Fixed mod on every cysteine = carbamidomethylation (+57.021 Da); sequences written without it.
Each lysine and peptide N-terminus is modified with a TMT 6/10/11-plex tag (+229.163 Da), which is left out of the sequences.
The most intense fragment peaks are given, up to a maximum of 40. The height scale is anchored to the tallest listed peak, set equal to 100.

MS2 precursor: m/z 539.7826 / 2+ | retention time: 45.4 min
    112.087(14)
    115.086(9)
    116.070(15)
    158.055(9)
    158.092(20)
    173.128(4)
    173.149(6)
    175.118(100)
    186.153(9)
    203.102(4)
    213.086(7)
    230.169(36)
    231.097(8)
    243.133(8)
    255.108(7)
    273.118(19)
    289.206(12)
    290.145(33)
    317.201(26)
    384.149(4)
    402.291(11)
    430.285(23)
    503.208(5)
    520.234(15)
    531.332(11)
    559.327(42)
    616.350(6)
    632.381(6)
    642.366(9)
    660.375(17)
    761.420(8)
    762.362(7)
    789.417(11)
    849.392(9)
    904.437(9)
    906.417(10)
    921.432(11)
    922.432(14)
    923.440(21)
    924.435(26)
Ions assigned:
* 112.087 = Imm-R-NH3
* 158.092 = y1-NH3+
* 175.118 = y1+
* 203.102 = ET-CO internal
* 213.086 = ET-H2O internal
* 230.169 = tag ion
* 231.097 = ET internal
* 243.133 = LE internal
* 273.118 = y2-NH3+
* 289.206 = a1+
* 290.145 = y2+
* 317.201 = b1+
* 402.291 = a2+
* 430.285 = b2+
* 503.208 = y4-NH3+
* 520.234 = y4+
* 531.332 = a3+
* 559.327 = b3+
* 632.381 = a4+
* 642.366 = b4-H2O+
* 660.375 = b4+
* 761.420 = a5+
* 762.362 = y6+
* 789.417 = b5+
* 904.437 = b6+
Ranking:
* SLETEN[+0.9840]R 99%
Formula: C41[13C]4H76N11[15N]O18
Calculated monoisotopic mass: 1077.5505 Da
Error: +0.1 ppm
Matched intensity: 74%
Taxon: Homo sapiens
Observed mass: 1077.551 Da

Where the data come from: The sample was obtained from Homo sapiens. Recorded for this sample: strain: HuCCT1; material: biliary tract cancer cells; extract: whole proteome. Digested with trypsin. The measurements were made on Q Exactive.